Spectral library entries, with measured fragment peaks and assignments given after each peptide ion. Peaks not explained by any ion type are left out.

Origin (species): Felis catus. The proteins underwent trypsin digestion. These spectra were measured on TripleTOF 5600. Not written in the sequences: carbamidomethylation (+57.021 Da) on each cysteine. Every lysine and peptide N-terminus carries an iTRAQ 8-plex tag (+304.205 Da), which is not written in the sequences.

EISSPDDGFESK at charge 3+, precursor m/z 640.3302
305.211 18 tag ion
328.112 25 int. PDD
406.264 11 a1
434.252 100 b1
451.312 39 y1
519.353 12 a2
538.352 82 y2
547.338 46 b2
616.349 19 b3-H2O
649.378 10 y3-H2O
667.389 48 y3
693.411 13 a4
721.393 47 b4
933.492 21 b6
1105.549 16 b8
Match confidence: confident, 99%

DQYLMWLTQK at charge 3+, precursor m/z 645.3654
104.053 10 M immonium
136.075 39 Y immonium
159.091 94 W immonium
420.234 68 b1
451.318 72 y1
548.301 60 b2
562.352 30 y2-NH3
680.426 52 y3
683.376 42 a3
711.363 100 b3
824.456 67 b4
955.479 78 b5
979.584 13 y5
Match confidence: probable, 90%

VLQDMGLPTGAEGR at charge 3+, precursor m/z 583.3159
104.055 5 M immonium
112.088 4 R-NH3 immonium
158.093 12 y1-NH3
159.076 4 int. TG
171.114 11 int. GL
175.119 15 y1
215.113 6 y2-NH3
230.115 5 int. TGA
232.141 25 y2
238.120 7 int. PTG-H2O
244.095 9 int. QD
256.130 8 int. PTG
305.211 17 tag ion
327.166 8 int. PTGA
376.287 16 a1
404.279 89 b1
432.223 4 y4
489.244 31 y5
489.366 4 a2
517.365 36 b2
590.294 44 y6
617.427 4 a3
645.417 12 b3
669.338 8 y7-H2O
670.314 8 y7-NH3
687.341 100 y7
760.448 68 b4
857.461 9 y9
891.488 8 b5
948.501 32 b6
Match confidence: confident, 99%

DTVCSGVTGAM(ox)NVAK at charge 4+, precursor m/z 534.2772
305.212 40 tag ion
315.164 17 int. GVTG
392.242 23 a1
420.244 92 b1
451.317 100 y1
521.288 48 b2
522.355 79 y2
620.355 23 b3
849.429 18 y14-NH3²⁺
867.409 24 b5
924.432 26 b6
Match confidence: confident, 99%